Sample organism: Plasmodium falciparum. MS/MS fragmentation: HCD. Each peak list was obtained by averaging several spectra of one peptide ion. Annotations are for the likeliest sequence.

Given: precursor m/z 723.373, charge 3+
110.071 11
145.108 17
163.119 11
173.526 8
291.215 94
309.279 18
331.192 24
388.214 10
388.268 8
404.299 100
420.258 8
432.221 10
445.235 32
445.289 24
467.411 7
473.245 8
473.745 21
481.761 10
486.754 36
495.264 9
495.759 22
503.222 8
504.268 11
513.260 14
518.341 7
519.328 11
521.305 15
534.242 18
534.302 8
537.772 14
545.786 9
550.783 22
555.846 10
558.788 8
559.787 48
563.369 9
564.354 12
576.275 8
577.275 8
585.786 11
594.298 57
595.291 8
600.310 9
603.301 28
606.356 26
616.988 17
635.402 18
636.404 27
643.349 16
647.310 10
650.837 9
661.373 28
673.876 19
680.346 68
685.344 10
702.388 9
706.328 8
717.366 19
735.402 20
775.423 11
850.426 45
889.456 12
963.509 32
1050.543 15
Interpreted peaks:
m/z 291.22: y1
m/z 404.30: y2
m/z 519.33: y3
m/z 606.36: y4
m/z 735.40: y5
m/z 850.43: y6
m/z 963.51: y7
m/z 1050.54: y8
m/z 661.37: b3
m/z 331.19: b3^2
m/z 775.42: b4
m/z 388.21: b4^2
m/z 889.46: b5
m/z 445.24: b5^2
m/z 495.76: b6^2
m/z 559.79: b7^2
m/z 603.30: b8^2
m/z 717.37: b10^2
m/z 473.75: y7-17^2
m/z 486.75: b6-18^2
m/z 550.78: b7-18^2
m/z 594.30: b8-18^2
m/z 650.84: b9-18^2
m/z 145.11: cleaved tag
Peptide call: (itraq4)-K(itraq4)EDNNTQSIDESDIK(itraq4) (almost certain, 99%)
Chemical formula: C81[13C]9H150N23[15N]3O35
Monoisotopic mass: 2167.0970 Da
Matched intensity: 59%
Bond coverage: 12 of 14
Order taken from the database: K1-D3